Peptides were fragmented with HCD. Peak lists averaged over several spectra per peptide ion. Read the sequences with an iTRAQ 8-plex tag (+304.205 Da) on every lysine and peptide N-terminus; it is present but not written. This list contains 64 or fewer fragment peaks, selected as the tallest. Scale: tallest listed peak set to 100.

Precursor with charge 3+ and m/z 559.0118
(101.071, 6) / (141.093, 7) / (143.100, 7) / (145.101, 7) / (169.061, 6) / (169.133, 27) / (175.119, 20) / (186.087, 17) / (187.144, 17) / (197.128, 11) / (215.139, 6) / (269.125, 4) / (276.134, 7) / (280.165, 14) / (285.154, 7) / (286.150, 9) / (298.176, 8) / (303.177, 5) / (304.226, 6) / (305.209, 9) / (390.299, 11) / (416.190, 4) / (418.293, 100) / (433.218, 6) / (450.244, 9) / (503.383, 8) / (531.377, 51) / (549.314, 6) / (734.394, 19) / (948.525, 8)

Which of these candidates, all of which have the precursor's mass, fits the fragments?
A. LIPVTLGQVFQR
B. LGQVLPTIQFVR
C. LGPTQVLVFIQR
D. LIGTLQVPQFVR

(A)
Per candidate, the matched b and y ions number 8 for A, 3 for B, 3 for C and 4 for D.

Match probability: 99%
Peak identities:
* 101.071 = immonium Q
* 169.133 = internal PV-CO
* 175.119 = y1
* 186.087 = internal GQ
* 187.144 = internal TL-CO
* 197.128 = internal PV
* 215.139 = internal TL
* 276.134 = internal FQ
* 280.165 = internal PVT-H2O
* 285.154 = internal GQV
* 286.150 = y2-NH3
* 298.176 = internal PVT
* 303.177 = y2
* 305.209 = cleaved tag
* 390.299 = a1
* 418.293 = b1
* 433.218 = y3-NH3
* 450.244 = y3
* 503.383 = a2
* 531.377 = b2
* 549.314 = y4
* 734.394 = y6
* 948.525 = y8